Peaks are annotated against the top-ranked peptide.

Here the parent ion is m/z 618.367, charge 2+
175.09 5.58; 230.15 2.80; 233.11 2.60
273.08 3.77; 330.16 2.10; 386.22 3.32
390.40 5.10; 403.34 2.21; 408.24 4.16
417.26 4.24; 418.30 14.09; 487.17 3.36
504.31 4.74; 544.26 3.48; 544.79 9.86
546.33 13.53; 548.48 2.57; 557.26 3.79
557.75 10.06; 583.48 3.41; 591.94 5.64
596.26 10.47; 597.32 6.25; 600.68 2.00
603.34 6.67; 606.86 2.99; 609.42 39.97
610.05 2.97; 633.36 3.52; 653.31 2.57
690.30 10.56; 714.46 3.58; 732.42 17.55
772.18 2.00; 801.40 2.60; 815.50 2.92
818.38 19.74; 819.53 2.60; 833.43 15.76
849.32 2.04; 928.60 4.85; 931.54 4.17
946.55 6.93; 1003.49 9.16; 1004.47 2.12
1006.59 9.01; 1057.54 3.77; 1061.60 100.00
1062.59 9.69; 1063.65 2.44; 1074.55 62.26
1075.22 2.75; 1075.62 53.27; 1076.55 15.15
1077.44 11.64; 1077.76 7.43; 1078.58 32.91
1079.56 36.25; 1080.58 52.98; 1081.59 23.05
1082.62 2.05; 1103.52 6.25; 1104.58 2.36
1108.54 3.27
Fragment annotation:
mz,ion
175.09,y1
403.34,y3
504.31,y4
603.34,y5
690.30,y6
818.38,y7
418.30,b1
546.33,b2
633.36,b3
732.42,b4
833.43,b5
946.55,b6
1061.60,b7
273.08,y2-17
386.22,y3-17
487.17,y4-17
801.40,y7-17
714.46,b4-18
815.50,b5-18
928.60,b6-18
390.40,a1
609.42,parent-18(2+)
819.53,y7 iso1
1062.59,b7 iso1
Match: [TMTpro]-LQSVTLDR
Match probability: 0.99
Chemical formula: C47[13C]7H95N13[15N]2O17
Theoretical neutral mass: 1234.7206 Da
Intensity explained: 41%
Cleavages seen: 7 of 7
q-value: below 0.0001
Source protein: Phytase-like domain-containing protein (KY5_0552, A0A291Q1F8)
Position in protein: 346-353

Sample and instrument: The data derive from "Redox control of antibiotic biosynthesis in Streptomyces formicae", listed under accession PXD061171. This sample is of Streptomyces formicae origin. Experimental condition: material: whole-cell biomass; medium: SFM agar; time: 5 days growth. The proteins underwent trypsin digestion. Fragmentation was carried out by CID, with Orbitrap Eclipse as the instrument. Fragments were measured at unit resolution, so match them within 0.5 m/z.